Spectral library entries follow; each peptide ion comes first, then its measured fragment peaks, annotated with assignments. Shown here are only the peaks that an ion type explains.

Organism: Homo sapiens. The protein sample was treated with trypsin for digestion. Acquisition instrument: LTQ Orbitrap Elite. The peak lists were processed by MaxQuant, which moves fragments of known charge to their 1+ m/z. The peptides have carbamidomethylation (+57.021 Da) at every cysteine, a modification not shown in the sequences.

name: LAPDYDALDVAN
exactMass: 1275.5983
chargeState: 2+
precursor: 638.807
msms:
  133.06: 999  # y1
  157.13: 256  # a2
  185.13: 130  # b2
  187.07: 352  # y2-NH3
  204.10: 584  # y2
  282.18: 136  # b3
  286.14: 127  # y3-NH3
  491.18: 212  # int PDYD
  562.22: 223  # int PDYDA
  675.30: 203  # b6
  746.34: 349  # b7
  974.46: 337  # b9
Match confidence: firm

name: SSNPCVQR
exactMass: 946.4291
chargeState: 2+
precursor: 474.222
msms:
  147.08: 100  # a2
  158.09: 68  # y1-NH3
  175.07: 60  # b2
  175.12: 453  # y1
  303.18: 55  # y2
  387.19: 63  # y6++
  562.28: 78  # y4
  659.33: 999  # y5
  773.38: 133  # y6
Match confidence: firm